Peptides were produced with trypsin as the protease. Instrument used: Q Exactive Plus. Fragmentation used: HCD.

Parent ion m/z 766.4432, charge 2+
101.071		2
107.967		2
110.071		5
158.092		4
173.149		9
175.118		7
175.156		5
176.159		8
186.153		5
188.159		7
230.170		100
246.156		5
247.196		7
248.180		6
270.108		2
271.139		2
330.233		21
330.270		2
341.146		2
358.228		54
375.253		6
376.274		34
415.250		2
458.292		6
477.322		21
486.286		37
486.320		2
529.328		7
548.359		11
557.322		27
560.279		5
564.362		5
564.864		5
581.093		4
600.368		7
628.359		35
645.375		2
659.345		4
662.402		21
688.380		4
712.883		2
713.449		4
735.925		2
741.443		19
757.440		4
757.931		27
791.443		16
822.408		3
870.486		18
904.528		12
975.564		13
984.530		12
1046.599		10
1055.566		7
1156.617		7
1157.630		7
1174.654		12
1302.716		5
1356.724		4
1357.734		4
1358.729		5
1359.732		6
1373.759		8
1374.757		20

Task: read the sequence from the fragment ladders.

Since the precursor at m/z 766.4432 has charge 2+, its neutral mass is 1530.872 Da.

Here is the y series, read from the C-terminus and starting from water plus a proton (19.018):
y1 376.274: +357.256 = K(+229.16)
y2 477.322: +101.048 = T
y3 548.359: +71.037 = A
y4 662.402: +114.043 = N
y5 791.443: +129.041 = E
y6 904.528: +113.085 = L/I
y7 975.564: +71.036 = A
y8 1046.599: +71.035 = A
y9 1174.654: +128.055 = Q
Delta mass, final y ion to intact peptide (MH+): 357.23 = Q with the terminal +229.16

b series, read from the N-terminus, starting from a proton (1.007):
b1 358.228: +357.221 = Q with the terminal +229.16
b2 486.286: +128.058 = Q
b3 557.322: +71.036 = A
b4 628.359: +71.037 = A
b5 741.443: +113.084 = L/I
b6 870.486: +129.043 = E
b7 984.530: +114.044 = N
b8 1055.566: +71.036 = A
b9 1156.617: +101.051 = T
From the last b ion to the whole peptide (MH+, less water): 357.25 = K(+229.16)

The matched peptide reads [+229.1629]-QQAALENATK[+229.1629] and has a calculated mass of 1530.877 Da. Note that the steps do not separate L from I.

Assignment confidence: high, 99%
Interpreted peaks: 376.274 y1 | 477.322 y2 | 548.359 y3 | 662.402 y4 | 791.443 y5 | 904.528 y6 | 975.564 y7 | 1046.599 y8 | 1174.654 y9 | 358.228 b1 | 486.286 b2 | 557.322 b3 | 628.359 b4 | 741.443 b5 | 870.486 b6 | 984.530 b7 | 1055.566 b8 | 1156.617 b9 | 645.375 y4-NH3 | 1157.630 y9-NH3 | 330.233 a1 | 458.292 a2 | 529.328 a3 | 600.368 a4 | 713.449 a5 | 757.440 prec-H2O^2 | 757.931 prec-NH3^2 | 271.139 internal QAA | 101.071 imm. Q | 230.170 tag ion